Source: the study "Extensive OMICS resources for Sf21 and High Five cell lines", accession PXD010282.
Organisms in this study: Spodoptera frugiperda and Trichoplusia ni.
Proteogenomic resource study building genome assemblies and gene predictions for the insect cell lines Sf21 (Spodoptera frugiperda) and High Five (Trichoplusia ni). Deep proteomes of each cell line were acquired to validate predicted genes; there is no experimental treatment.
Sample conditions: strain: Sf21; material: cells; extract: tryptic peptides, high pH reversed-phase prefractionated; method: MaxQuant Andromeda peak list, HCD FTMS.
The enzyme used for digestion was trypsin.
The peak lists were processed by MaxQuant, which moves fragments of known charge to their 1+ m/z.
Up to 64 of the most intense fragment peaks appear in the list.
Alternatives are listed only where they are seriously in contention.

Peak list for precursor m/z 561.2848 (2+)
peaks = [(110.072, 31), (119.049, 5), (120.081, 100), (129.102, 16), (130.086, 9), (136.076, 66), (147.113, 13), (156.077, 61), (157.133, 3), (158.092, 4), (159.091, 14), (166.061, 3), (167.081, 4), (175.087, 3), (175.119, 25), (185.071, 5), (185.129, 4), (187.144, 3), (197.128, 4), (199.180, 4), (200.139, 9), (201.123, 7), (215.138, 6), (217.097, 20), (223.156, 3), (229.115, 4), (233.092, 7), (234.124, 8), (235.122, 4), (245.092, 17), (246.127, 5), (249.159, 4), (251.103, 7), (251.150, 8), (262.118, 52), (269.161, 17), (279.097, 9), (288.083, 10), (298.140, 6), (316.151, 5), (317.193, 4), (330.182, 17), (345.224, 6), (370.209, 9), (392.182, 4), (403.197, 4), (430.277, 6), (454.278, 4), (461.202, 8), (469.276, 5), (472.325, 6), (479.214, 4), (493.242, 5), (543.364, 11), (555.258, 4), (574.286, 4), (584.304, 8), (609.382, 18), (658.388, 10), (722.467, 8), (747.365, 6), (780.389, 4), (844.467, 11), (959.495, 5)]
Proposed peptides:
1. FNIYDVTLH: confident, 99%
Molecular formula: C53H76N12O15
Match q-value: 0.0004
Peptide ends: one end was not made by the enzyme
Residues the ladder does not order: F1-N2
Assignments:
156.08	y1
269.16	y2
370.21	y3
469.28	y4
584.30	y5
747.37	y6
262.12	b2
251.15	y2-H2O
245.09	b2-NH3
234.12	a2
187.14	internal TL-CO
197.13	internal TL-H2O
201.12	internal VT
215.14	internal TL
251.10	internal YD-CO
279.10	internal YD
298.14	internal DVT-H2O
316.15	internal DVT
392.18	internal IYD
479.21	internal YDVT
110.07	imm H
120.08	imm F
136.08	imm Y